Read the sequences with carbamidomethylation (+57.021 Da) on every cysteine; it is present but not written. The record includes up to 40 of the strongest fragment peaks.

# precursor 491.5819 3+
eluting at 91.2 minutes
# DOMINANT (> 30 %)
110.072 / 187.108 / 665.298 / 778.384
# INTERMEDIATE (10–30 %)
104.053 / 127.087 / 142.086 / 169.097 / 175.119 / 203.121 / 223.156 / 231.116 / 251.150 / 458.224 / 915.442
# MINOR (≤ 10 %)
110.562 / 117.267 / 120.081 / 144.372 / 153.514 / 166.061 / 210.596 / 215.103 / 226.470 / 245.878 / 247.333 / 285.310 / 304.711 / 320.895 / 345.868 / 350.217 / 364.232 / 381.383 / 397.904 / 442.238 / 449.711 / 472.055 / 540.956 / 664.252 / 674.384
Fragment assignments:
y1 +R: 175.119
y5: 665.298
y6 +I: 778.384
y7 +H: 915.442
y7++: 458.224
b2 +DV: 215.103
y3-NH3++: 210.596
y7-NH3++: 449.711
a2: 187.108
internal VM-CO: 203.121
internal LH-CO: 223.156
internal VM: 231.116
internal LH: 251.150
internal VLH: 350.217
internal LHI: 364.232
imm. M: 104.053
imm. H: 110.072
imm. F: 120.081
Best hit: DVMVLHINNFDR
Chance of being right: 0.90
Alternative assignments: none
Elemental formula: C64H101N19O19S | Monoisotopic mass: 1471.7242 Da | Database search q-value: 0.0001 | Organism: Sparus aurata | Order not fixed by the main ion series: D1-V2, M3-L5, N8-D11

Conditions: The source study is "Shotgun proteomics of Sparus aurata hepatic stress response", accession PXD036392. The sample material stems from Sparus aurata. Sample details: material: liver; trial: overcrowding; time: 54 days. Proteolysis: trypsin. Instrument of acquisition: Q Exactive.